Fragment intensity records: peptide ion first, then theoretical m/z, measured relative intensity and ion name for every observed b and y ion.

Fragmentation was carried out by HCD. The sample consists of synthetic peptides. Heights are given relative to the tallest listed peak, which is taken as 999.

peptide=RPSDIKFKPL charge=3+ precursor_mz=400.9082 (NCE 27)
132.102 <11> = y(1); 228.614 <3> = b(4)++; 229.155 <330> = y(2); 252.663 <2> = y(4)++; 254.161 <16> = b(2);
316.710 <101> = y(5)++; 341.193 <12> = b(3); 349.203 <2> = b(6)++; 357.250 <35> = y(3); 373.252 <261> = y(6)++;
422.737 <17> = b(7)++; 456.220 <999> = b(4); 486.785 <106> = b(8)++; 504.318 <157> = y(4); 522.808 <10> = y(9)++;
535.311 <15> = b(9)++; 569.304 <105> = b(5); 632.413 <138> = y(5); 697.399 <36> = b(6); 844.468 <28> = b(7);
972.562 <3> = b(8)

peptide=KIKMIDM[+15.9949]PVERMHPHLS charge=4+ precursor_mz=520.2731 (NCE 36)
106.050 <387> = y(1); 110.071 <707> = Imm-H; 219.134 <325> = y(2); 242.186 <257> = b(2); 356.193 <175> = y(3);
365.220 <111> = b(6)++; 370.281 <44> = b(3); 401.215 <77> = b(10)+++; 401.541 <175> = y(10)+++; 438.738 <176> = b(7)++;
450.553 <40> = y(11)+++; 453.246 <474> = y(4); 453.249 <474> = b(11)+++; 487.264 <62> = b(8)++; 501.322 <40> = b(4);
503.748 <106> = y(8)++; 542.616 <37> = b(13)+++; 553.282 <200> = y(9)++; 601.320 <61> = b(10)++; 601.809 <999> = y(10)++;
612.969 <166> = y(15)+++; 620.653 <77> = b(15)+++; 650.663 <166> = y(16)+++; 658.348 <60> = b(16)+++; 675.326 <104> = y(11)++;
679.370 <84> = b(11)++; 721.345 <36> = y(6); 729.433 <98> = b(6); 732.840 <127> = y(12)++; 744.890 <43> = b(12)++;
789.382 <73> = y(13)++; 813.420 <116> = b(13)++; 854.902 <88> = y(14)++; 876.468 <62> = b(7)

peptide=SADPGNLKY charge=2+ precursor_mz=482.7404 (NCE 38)
159.076 <999> = b(2); 182.081 <199> = y(1); 274.103 <261> = b(3); 310.176 <325> = y(2); 346.192 <239> = y(6)++;
403.706 <10> = y(7)++; 423.260 <75> = y(3); 537.303 <53> = y(4); 542.221 <8> = b(6); 594.325 <185> = y(5);
691.377 <592> = y(6); 806.404 <52> = y(7)

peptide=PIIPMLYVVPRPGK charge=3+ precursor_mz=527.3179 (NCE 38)
147.113 <56> = y(1); 204.134 <19> = y(2); 211.144 <499> = b(2); 277.674 <80> = y(5)++; 301.187 <147> = y(3);
324.228 <215> = b(3); 327.208 <33> = y(6)++; 421.281 <115> = b(4); 457.288 <34> = y(4); 552.321 <244> = b(5);
554.341 <999> = y(5); 580.336 <13> = y(10)++; 628.863 <18> = y(11)++; 653.409 <437> = y(6); 665.405 <239> = b(6);
752.478 <424> = y(7); 828.469 <149> = b(7); 915.541 <292> = y(8); 927.537 <5> = b(8); 1028.625 <138> = y(9);
1159.666 <48> = y(10); 1256.718 <16> = y(11)

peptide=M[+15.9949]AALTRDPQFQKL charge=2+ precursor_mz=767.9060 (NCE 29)
132.102 <5> = y(1); 219.080 <331> = b(2); 260.197 <626> = y(2); 290.117 <265> = b(3); 388.192 <13> = b(7)++;
388.255 <143> = y(3); 403.201 <64> = b(4); 436.718 <9> = b(8)++; 500.748 <203> = b(9)++; 504.249 <20> = b(5);
535.324 <167> = y(4); 566.809 <9> = y(9)++; 574.282 <158> = b(10)++; 623.351 <25> = y(10)++; 638.311 <124> = b(11)++;
658.870 <61> = y(11)++; 660.350 <76> = b(6); 663.382 <8> = y(5); 694.388 <33> = y(12)++; 702.359 <74> = b(12)++;
760.435 <893> = y(6); 775.377 <999> = b(7); 872.429 <24> = b(8); 875.462 <45> = y(7); 1000.488 <285> = b(9);
1031.563 <39> = y(8); 1132.611 <105> = y(9); 1147.556 <323> = b(10); 1245.695 <77> = y(10); 1275.615 <405> = b(11);
1316.732 <57> = y(11); 1387.769 <12> = y(12)

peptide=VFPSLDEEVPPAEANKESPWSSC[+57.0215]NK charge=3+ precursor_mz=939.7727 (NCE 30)
147.113 <10> = y(1); 247.144 <84> = b(2); 261.156 <21> = y(2); 421.186 <26> = y(3); 508.218 <36> = y(4);
544.313 <6> = b(5); 595.250 <46> = y(5); 611.780 <13> = y(10)++; 668.801 <14> = y(11)++; 704.320 <18> = y(12)++;
768.841 <13> = y(13)++; 781.330 <8> = y(6); 804.360 <13> = y(14)++; 852.886 <74> = y(15)++; 878.383 <109> = y(7);
901.412 <999> = y(16)++; 917.425 <18> = b(8); 950.947 <82> = y(17)++; 965.415 <79> = y(8); 1015.468 <37> = y(18)++;
1016.494 <15> = b(9); 1079.989 <48> = y(19)++; 1094.457 <48> = y(9); 1137.503 <69> = y(20)++; 1194.045 <30> = y(21)++;
1222.552 <14> = y(10); 1237.561 <39> = y(22)++; 1286.087 <47> = y(23)++; 1336.595 <18> = y(11); 1407.632 <18> = y(12);
1536.675 <10> = y(13); 1607.712 <5> = y(14); 1704.765 <27> = y(15); 1801.817 <80> = y(16)

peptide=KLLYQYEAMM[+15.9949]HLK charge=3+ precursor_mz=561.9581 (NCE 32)
147.113 <460> = y(1); 242.186 <147> = b(2); 260.197 <221> = y(2); 323.700 <56> = b(5)++; 338.169 <86> = y(5)++;
355.270 <242> = b(3); 373.688 <192> = y(6)++; 397.256 <239> = y(3); 518.334 <451> = b(4); 519.741 <88> = y(8)++;
544.291 <373> = y(4); 583.770 <55> = y(9)++; 646.392 <712> = b(5); 665.302 <124> = y(10)++; 675.332 <457> = y(5);
721.844 <84> = y(11)++; 746.369 <999> = y(6); 778.386 <63> = y(12)++; 809.456 <313> = b(6); 875.411 <442> = y(7);
938.498 <166> = b(7); 1009.535 <109> = b(8); 1038.475 <329> = y(8); 1287.611 <66> = b(10)